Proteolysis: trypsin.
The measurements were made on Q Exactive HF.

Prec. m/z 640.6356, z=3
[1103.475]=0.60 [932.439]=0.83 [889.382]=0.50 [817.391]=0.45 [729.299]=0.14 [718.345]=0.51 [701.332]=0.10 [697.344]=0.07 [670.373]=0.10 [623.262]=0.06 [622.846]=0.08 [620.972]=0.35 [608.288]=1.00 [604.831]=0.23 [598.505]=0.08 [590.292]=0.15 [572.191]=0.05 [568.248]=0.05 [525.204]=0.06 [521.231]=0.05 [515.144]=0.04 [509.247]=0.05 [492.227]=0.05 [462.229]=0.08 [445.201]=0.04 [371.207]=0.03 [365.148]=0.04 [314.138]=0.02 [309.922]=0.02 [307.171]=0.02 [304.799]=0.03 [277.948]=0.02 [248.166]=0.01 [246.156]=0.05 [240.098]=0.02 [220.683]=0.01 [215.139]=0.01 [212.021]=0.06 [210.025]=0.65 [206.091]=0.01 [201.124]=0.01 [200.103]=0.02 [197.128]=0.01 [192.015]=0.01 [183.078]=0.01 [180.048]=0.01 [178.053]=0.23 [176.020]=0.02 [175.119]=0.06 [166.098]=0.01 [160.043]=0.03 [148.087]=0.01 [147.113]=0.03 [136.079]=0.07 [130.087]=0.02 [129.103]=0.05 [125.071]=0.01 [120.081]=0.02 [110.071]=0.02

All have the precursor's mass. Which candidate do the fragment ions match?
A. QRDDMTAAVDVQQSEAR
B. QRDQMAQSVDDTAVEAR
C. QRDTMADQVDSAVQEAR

Candidate A.

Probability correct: 99%
Labelled peaks: 175.119 -> y1+, 246.156 -> y2+, 462.229 -> y4+, 590.292 -> y5+, 718.345 -> y6+, 932.439 -> y8+, 889.382 -> b8+, 445.201 -> b8++, 1103.475 -> b10+, 729.299 -> b6-H2O+, 365.148 -> b6-H2O++